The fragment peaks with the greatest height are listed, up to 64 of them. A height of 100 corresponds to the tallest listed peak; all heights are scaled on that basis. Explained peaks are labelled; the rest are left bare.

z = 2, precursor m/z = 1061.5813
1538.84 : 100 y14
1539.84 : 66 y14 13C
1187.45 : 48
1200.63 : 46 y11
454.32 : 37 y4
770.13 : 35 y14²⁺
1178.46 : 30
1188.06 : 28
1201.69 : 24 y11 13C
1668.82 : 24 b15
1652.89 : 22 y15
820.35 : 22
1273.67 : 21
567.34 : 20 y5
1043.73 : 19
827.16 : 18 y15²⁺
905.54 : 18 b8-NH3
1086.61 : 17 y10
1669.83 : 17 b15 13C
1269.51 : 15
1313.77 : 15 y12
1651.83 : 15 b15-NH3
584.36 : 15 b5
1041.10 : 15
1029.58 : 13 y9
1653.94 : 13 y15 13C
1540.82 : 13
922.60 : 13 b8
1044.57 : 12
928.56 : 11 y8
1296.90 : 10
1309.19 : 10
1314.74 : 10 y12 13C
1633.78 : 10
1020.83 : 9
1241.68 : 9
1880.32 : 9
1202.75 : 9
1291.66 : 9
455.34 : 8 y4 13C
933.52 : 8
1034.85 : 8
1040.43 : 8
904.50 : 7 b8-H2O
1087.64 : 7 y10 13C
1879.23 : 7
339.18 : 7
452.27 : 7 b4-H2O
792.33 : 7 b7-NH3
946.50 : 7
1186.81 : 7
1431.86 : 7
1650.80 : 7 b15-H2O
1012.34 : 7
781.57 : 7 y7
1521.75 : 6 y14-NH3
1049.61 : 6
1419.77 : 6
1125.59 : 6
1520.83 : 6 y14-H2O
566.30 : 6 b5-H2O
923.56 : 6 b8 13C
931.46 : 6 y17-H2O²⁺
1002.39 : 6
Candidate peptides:
#1 ELNLNPQINGTM[Oxidation]LTIPIPK: 99%
PTMs: oxidation on M12
Elemental formula: C94H160N24O29S
Precursor error: -1.1 ppm
Matched intensity: 62%
Cleavages seen: 10 of 18
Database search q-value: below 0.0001
Precursor neutral mass: 2121.148 Da
Order not shown by the fragments: E1-L4, P6-Q7, L13-T14, P16-K19

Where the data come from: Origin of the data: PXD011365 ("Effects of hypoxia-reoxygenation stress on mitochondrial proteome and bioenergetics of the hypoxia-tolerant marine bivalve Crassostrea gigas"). The biological source of the sample is Magallana gigas. Recorded for this sample: material: gill mitochondria; extract: phosphoprotein-enriched mitochondrial proteins. Proteolysis: trypsin. Fragment m/z values are accurate only to about 0.5.